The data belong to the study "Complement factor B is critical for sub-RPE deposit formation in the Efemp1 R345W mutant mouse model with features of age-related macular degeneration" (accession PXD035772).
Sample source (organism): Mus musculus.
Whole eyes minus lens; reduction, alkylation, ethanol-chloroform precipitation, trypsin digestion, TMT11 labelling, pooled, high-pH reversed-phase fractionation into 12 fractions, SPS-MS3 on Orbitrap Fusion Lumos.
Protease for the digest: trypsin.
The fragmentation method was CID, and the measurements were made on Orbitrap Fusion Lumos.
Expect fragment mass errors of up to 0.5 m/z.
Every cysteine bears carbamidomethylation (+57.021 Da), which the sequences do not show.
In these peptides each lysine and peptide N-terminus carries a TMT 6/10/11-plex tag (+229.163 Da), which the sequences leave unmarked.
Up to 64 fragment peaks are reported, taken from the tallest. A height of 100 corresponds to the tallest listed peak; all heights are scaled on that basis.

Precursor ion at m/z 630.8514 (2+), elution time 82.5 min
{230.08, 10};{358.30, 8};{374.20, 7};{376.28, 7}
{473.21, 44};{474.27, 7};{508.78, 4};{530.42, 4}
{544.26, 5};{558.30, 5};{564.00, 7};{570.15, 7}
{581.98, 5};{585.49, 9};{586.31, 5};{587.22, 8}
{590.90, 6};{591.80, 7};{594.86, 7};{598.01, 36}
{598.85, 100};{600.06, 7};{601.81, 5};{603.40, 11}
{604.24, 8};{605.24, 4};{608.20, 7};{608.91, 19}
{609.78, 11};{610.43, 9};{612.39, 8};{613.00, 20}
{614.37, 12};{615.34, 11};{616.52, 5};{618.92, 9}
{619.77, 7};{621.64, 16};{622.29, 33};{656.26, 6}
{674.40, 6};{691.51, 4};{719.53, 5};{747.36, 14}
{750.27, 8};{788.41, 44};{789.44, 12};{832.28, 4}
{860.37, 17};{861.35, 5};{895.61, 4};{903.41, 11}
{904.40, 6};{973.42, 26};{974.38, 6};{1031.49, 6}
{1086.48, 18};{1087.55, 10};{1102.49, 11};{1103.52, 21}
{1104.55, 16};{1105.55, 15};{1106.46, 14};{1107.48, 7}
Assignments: y5 674.40 | y6 788.41 | y7 903.41 | b1 358.30 | b2 473.21 | b3 587.22 | b4 747.36 | b5 860.37 | b6 973.42 | b7 1086.48 | b3-NH3 570.15 | precursor-H2O²⁺ 622.29 | b2 M+1 474.27 | y6 M+1 789.44 | b5 M+1 861.35 | y7 M+1 904.40 | b6 M+1 974.38 | b7 M+1 1087.55
Candidate: QDNCILLR [99%]
Calculated monoisotopic mass: 1259.6859 Da
Precursor mass error: +1.9 ppm
Matched intensity: 35%
Cleavages seen: 7 of 7
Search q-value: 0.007
Protein match: Intermembrane lipid transfer protein VPS13A (Vps13a, Q5H8C4)
Position in protein: 2367-2374